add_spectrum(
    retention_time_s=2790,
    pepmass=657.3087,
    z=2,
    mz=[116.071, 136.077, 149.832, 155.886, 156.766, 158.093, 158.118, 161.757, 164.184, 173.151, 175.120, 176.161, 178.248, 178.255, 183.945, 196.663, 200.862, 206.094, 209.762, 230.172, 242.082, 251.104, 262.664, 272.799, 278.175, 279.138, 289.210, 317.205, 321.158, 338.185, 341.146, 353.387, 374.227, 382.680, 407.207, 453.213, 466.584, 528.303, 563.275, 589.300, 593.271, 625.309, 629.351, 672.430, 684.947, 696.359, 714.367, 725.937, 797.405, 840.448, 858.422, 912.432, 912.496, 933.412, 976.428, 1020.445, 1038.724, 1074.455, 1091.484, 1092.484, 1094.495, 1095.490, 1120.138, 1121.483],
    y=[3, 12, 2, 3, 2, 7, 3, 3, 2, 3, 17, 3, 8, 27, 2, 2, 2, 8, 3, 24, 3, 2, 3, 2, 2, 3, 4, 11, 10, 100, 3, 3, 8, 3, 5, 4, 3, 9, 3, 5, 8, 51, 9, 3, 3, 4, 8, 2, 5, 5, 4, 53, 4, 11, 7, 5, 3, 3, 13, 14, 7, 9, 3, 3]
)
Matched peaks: y1 +R = 175.120, y2 +Y = 338.185, y3 +D = 453.213, b1 +(tmt)-S = 317.205, b2 +G = 374.227, b4 +PG = 528.303, b6 +EG = 714.367, b8 +M(ox)D = 976.428, y1-17 = 158.093, y2-17 = 321.158, y5-64 = 593.271, y9-64 = 933.412, b6-18 = 696.359, b7-64 = 797.405, b8-64 = 912.432, b9-18 = 1121.483, a1 = 289.210, p-64(2+) = 625.309, GPGE internal = 341.146, imm(Y) = 136.077, tag ion = 230.172
Peptide candidates:
1. (tmt)-SGPGEGM(ox)DYR | very high, 99%
Mods: a TMT 6/10/11-plex tag on the N-terminus and oxidation on M7; Error: +8.2 ppm; Explained intensity: 65%; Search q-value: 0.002; From protein: Transcriptional regulator, CdaR (Dhaf_1182, B8G125); Position in protein: 57-66; Taxon: Desulfitobacterium hafniense; Neutral mass: 1312.603 Da

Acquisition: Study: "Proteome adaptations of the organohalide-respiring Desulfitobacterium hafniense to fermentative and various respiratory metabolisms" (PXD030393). In terms of species, the sample is from Desulfitobacterium hafniense DCB-2. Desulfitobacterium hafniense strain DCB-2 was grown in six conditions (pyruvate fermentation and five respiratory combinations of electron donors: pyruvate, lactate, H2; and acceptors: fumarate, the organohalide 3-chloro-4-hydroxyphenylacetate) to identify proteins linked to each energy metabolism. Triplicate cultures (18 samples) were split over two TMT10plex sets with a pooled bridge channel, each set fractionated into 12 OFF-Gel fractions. Sample details: strain: DCB-2; material: cells; extract: OFF-Gel peptide fraction; fraction: 01. Proteolysis: trypsin. Peptides were fragmented with HCD and the spectra were recorded on Orbitrap Fusion Lumos.